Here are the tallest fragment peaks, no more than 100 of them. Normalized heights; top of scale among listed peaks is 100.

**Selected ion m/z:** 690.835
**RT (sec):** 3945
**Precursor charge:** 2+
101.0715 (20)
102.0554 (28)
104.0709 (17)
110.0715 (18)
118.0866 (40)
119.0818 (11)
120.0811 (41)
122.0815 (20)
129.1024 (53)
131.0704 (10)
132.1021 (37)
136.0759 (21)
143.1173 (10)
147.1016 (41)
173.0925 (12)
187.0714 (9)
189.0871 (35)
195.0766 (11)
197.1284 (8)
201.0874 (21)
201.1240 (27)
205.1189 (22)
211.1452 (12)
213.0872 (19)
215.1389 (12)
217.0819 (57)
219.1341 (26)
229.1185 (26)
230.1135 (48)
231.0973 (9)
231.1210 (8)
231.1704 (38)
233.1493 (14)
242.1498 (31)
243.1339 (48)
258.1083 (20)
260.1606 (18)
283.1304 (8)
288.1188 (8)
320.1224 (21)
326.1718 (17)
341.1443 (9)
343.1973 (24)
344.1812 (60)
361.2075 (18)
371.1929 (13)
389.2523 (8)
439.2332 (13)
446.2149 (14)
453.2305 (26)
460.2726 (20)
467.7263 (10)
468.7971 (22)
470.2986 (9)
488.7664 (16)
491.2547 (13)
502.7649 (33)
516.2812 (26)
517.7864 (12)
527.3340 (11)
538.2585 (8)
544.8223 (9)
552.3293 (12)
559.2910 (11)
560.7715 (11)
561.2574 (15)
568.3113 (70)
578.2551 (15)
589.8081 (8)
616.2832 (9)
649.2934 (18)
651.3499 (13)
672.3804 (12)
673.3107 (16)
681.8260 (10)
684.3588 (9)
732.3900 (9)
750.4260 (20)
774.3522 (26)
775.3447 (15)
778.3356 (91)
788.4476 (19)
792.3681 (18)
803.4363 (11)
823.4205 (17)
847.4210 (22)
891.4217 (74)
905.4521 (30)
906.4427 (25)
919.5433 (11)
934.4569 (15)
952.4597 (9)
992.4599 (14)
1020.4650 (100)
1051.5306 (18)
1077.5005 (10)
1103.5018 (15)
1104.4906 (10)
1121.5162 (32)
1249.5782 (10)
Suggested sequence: REYEAELETQL
Est. probability: 0.99
Could also be: none
Modified residues: none; Molecular formula: C59H93N15O23; Matched intensity: 34%; Order not fixed by the main ion series: R1-E4
What each peak is:
132.1021 → y1
260.1606 → y2
361.2075 → y3
732.3900 → y6
578.2551 → b4
649.2934 → b5
778.3356 → b6
891.4217 → b7
446.2149 → b7++
1020.4650 → b8
1121.5162 → b9
561.2574 → b9++
1249.5782 → b10
242.1498 → y2-H2O
243.1339 → y2-NH3
343.1973 → y3-H2O
344.1812 → y3-NH3
1077.5005 → y9-H2O
1103.5018 → b9-H2O
1104.4906 → b9-NH3
616.2832 → b10-H2O++
681.8260 → parent-H2O++
101.0715 → imm Q
102.0554 → imm E
136.0759 → imm Y

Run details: Derived from Homo sapiens. Enzyme field: none; sample not digested. Fragment spectra were generated by HCD and measured on Q Exactive.